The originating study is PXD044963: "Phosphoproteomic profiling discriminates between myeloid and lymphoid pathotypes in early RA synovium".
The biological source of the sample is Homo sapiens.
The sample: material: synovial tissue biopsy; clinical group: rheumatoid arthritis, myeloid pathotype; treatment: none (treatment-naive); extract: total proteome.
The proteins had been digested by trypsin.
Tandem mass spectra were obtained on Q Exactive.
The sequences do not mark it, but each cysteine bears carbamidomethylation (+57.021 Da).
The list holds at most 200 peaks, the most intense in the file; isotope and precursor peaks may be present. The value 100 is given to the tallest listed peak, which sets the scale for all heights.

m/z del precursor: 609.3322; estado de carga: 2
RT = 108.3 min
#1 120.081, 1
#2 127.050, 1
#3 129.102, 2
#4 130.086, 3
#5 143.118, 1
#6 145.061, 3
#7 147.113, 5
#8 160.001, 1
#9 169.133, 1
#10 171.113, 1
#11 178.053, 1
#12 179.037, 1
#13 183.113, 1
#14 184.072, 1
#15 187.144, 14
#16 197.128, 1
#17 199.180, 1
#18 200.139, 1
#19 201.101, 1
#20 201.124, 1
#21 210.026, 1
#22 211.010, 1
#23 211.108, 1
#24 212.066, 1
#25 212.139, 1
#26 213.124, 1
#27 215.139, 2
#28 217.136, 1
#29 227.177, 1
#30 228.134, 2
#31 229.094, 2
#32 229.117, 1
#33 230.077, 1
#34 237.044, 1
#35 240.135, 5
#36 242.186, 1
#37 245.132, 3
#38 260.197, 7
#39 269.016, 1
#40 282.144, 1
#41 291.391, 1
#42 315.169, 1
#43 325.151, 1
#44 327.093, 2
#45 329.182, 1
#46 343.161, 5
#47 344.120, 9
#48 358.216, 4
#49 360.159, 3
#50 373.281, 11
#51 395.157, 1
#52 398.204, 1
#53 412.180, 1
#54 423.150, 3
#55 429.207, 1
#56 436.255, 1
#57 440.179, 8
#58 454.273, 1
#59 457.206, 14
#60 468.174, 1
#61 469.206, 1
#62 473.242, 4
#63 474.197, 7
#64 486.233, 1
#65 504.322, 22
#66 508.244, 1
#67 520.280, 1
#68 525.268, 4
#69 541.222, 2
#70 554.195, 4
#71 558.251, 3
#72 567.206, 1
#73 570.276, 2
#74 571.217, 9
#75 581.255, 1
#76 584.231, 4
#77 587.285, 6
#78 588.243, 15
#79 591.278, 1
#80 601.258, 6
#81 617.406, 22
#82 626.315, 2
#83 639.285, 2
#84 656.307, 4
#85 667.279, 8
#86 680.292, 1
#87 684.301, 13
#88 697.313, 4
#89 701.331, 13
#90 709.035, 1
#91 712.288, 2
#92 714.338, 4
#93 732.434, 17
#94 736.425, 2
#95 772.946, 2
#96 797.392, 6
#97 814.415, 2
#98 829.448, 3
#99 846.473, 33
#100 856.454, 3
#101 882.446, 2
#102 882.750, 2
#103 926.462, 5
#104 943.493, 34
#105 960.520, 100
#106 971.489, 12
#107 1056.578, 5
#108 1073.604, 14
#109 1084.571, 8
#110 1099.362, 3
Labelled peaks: y1+ +K = 147.113; y2+ +I = 260.197; y3+ +L = 373.281; y4+ +M = 504.322; y5+ +I = 617.406; y6+ +D = 732.434; y7+ +N = 846.473; y8+ +N = 960.520; y9+ +L = 1073.604; b1+ +[Carbamyl]-T = 145.061; b4+ +LNN = 486.233; b5+ +D = 601.258; b6+ +I = 714.338; y1-H2O+ = 129.102; y1-NH3+ = 130.086; y2-H2O+ = 242.186; y7-NH3+ = 829.448; y8-NH3+ = 943.493; y9-NH3+ = 1056.578; b2-H2O+ = 240.135; b4-NH3+ = 469.206; b5-NH3+ = 584.231; b6-NH3+ = 697.313; internal-LI-CO = 199.180; internal-LN-CO = 200.139; internal-DI-CO = 201.124; internal-IM-CO = 217.136; internal-LI = 227.177; internal-LN = 228.134; internal-NN = 229.094; internal-DI = 229.117; internal-ND = 230.077; internal-IM = 245.132; internal-NDI = 343.161; internal-NND = 344.120; internal-IML = 358.216; internal-DIM = 360.159; internal-LNND = 457.206; internal-DIML = 473.242
Suggested sequence: [Carbamyl]-TLNNDIMLIK
Match probability: 85%
Alternative assignments: another sequence or form, probability 15%
Mods: carbamylation on the N-terminus
Calculated mass: 1216.6486 Da
Precursor error: +1.1 ppm
Cleavages seen: 9 of 9
Measured neutral mass: 1216.650 Da